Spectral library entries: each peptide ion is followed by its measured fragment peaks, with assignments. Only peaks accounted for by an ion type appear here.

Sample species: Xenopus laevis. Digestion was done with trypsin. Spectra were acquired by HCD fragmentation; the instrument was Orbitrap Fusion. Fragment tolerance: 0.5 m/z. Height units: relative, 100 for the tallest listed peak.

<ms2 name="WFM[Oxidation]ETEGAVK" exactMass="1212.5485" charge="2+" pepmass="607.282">
<mass>147.05 246.16 306.09 317.15 334.12 374.20 514.36 586.24 598.51 604.22 715.22 733.25 734.27 880.28 881.30 1027.35</mass>
<ab>64.5 28.9 82.5 38.4 20.5 47.0 30.9 31.2 34.5 42.5 22.7 46.0 22.2 100.0 37.2 58.8</ab>
<assignment>"y1" "y2" "a2" "y3" "b2" "y4" "y9++" "y6-H2O" "parent-H2O++" "y6" "y7-H2O" "y7" "y7 iso1" "y8" "y8 iso1" "y9"</assignment>
</ms2>
P(correct): 99%